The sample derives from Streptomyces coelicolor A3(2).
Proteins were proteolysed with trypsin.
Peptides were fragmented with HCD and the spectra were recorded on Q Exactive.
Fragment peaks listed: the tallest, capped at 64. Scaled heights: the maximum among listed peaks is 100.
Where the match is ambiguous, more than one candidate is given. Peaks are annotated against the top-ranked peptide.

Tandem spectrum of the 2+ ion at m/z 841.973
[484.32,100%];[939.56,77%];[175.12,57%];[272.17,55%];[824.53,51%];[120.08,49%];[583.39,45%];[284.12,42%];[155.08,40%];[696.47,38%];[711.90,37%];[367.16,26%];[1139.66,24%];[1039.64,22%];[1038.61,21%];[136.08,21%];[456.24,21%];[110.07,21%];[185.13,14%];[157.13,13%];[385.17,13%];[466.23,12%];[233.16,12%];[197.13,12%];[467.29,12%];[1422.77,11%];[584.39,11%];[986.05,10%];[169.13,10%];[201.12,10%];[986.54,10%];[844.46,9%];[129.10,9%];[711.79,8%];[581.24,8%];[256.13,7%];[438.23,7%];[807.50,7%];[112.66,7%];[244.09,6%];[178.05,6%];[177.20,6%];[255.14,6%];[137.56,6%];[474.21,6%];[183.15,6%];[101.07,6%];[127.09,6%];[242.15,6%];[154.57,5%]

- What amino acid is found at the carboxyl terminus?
  R (arginine).

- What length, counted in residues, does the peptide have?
  It contains 15 residues.

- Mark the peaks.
  101.07	Q immonium
120.08	F immonium
127.09	int(PG-CO)
155.08	int(PG)
169.13	int(VP-CO)
175.12	y1
197.13	int(VP)
201.12	int(TV)
233.16	a2
242.15	int(QI)
244.09	int(DQ)
284.12	int(PGE)
385.17	int(PGET)
456.24	int(VDQI)
467.29	y4-NH3
484.32	y4
583.39	y5
696.47	y6
711.90	y13(2+)
807.50	y7-NH3
824.53	y7
939.56	y8
1038.61	y9
1139.66	y10
1422.77	y13

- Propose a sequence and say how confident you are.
  FIPGETVDQIVPIVR
Posterior probability: 0.99

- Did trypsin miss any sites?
  Missed sites: 0.